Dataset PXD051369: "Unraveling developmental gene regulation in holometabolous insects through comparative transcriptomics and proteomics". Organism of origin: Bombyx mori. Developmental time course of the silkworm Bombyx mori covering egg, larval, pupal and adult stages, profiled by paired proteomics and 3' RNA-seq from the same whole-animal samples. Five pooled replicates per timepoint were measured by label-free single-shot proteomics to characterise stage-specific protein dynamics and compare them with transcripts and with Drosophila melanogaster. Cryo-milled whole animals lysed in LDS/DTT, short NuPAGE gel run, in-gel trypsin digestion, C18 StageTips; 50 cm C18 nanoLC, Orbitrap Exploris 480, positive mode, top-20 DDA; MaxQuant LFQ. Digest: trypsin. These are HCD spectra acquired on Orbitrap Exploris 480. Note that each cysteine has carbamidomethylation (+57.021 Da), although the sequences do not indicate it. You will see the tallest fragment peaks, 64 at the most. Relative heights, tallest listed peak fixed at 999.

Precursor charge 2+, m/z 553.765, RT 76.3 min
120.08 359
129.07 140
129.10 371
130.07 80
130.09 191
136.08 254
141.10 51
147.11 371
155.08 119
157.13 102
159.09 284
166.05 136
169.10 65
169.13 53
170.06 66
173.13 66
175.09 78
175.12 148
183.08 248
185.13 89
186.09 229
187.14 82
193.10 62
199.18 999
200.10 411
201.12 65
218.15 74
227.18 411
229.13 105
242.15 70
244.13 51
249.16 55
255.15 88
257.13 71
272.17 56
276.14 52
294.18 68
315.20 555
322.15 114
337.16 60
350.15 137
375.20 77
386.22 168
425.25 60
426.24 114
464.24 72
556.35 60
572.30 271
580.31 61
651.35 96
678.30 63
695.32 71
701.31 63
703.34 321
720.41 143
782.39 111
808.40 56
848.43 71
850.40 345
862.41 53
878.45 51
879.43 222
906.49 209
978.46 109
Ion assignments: 175.12 = y(1), 272.17 = y(2), 386.22 = y(4), 572.30 = y(5), 703.34 = y(6), 850.40 = y(7), 978.46 = y(9), 129.07 = b(2), 186.09 = b(3), 257.13 = b(4), 255.15 = y(2)-NH3, 229.13 = a(4), 200.10 = int. AGA, 276.14 = int. GAF, 350.15 = int. AFM, 120.08 = imm F, 159.09 = imm W
Best candidate: GAGAFMWGGPR
Match confidence: firm
Molecular formula: C50H71N15O12S
Share of listed intensity explained: 33%
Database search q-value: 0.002
Observed mass: 1105.515 Da
Order taken from the database: G1-A2